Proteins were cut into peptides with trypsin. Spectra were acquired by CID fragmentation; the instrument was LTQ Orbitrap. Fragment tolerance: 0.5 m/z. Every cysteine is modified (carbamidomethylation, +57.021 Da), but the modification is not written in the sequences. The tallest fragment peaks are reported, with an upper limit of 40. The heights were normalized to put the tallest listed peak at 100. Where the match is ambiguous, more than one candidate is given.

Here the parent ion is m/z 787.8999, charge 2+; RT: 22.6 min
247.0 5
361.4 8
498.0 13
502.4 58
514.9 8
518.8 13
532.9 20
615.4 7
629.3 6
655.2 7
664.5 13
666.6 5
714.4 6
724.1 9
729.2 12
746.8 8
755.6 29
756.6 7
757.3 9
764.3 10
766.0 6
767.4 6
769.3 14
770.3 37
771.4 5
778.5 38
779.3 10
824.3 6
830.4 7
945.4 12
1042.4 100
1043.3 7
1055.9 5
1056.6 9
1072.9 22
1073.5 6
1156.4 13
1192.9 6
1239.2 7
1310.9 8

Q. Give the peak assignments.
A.
502.4: y4
615.4: y5 +L
729.2: y6 +N
830.4: y7 +T
945.4: y8 +D
1042.4: y9 +P
1156.4: y10 +N
629.3: y11(2+) +T
714.4: y13(2+) +VA
247.0: b2 +FV
532.9: b5 +ATN
1073.5: b10
1056.6: b10-17
778.5: prec-18(2+)
1043.3: y9 iso1

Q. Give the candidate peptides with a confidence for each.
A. FVATNPDTNLPTER (99%)